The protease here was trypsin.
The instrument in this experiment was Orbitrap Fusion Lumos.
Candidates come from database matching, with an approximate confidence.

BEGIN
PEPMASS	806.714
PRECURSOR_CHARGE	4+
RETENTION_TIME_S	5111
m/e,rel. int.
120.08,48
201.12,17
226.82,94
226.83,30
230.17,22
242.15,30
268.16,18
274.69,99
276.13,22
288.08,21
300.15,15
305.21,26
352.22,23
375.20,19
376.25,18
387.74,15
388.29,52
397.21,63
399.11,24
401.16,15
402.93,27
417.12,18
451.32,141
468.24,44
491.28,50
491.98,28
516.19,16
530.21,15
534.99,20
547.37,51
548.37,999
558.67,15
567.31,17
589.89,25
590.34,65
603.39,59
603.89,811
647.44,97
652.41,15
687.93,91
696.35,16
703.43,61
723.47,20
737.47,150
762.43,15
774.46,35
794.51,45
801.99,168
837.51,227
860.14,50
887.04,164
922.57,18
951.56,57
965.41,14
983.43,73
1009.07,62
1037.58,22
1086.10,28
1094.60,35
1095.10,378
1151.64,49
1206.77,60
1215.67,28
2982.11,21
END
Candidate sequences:
1. [TMTpro]-ADVLAK[TMTpro]PAVEAVEN[Deamidated]GDIQFVPK[TMTpro] (confidence 98%)
Molecular formula: C128[13C]21H242N28[15N]6O43 | Calculated mass: 3222.8322 Da | Intensity explained: 85% | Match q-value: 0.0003 | Residues whose order the peaks leave open: none
Fragment annotation: 120.08 immonium F; 242.15 internal IQ; 268.16 internal PAV; 274.69 y2++; 276.13 internal QF; 288.08 internal N[Deamidated]GD; 300.15 internal AVE; 305.21 whole tag; 375.20 internal QFV; 376.25 b1; 397.21 internal PAVE; 401.16 internal VEN[Deamidated]G; 417.12 internal EN[Deamidated]GD; 451.32 y1; 468.24 internal PAVEA; 491.28 b2; 548.37 y2; 567.31 internal PAVEAV; 590.34 b3; 603.89 b6++; 647.44 y3; 652.41 b7++; 687.93 b8++; 703.43 b4; 737.47 b9++; 774.46 b5; 794.51 y4; 801.99 b10++; 837.51 b11++; 887.04 b12++; 922.57 y5; 951.56 b13++; 1009.07 b14++; 1037.58 b15++; 1086.10 b16-H2O++; 1095.10 b16++; 1151.64 b17++; 1206.77 b6; 1215.67 b18++